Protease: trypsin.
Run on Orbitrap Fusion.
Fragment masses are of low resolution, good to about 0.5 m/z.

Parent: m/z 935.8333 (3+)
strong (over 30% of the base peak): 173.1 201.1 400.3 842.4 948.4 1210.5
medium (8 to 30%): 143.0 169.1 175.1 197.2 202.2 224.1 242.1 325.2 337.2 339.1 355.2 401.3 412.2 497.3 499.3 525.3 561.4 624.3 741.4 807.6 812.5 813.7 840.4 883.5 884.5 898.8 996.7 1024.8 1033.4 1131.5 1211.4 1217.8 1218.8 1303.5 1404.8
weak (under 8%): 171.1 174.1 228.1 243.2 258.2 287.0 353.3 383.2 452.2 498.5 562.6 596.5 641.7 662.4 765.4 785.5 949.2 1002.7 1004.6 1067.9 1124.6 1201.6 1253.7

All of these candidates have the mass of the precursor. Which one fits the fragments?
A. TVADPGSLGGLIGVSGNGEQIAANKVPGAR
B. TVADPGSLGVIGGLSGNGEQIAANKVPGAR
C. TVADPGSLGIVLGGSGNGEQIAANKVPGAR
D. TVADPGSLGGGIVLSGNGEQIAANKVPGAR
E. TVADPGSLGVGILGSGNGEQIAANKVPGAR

Which one? C, TVADPGSLGIVLGGSGNGEQIAANKVPGAR.

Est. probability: 0.99
What each peak is: a2+ at 173.1; y1+ at 175.1; b2+ at 201.1; y2-H2O+ at 228.1; y4-NH3+ at 383.2; y4+ at 400.3; y4+ iso1 at 401.3; y5+ at 499.3; y8+ at 812.5; y18++ at 842.4; y9+ at 883.5; y9+ iso1 at 884.5; y19++ at 898.8; y20++ at 948.4; y10+ at 996.7; y21++ at 1004.6; y22++ or b23++ at 1033.4; y26++ at 1210.5; y12+ at 1253.7; y28++ at 1303.5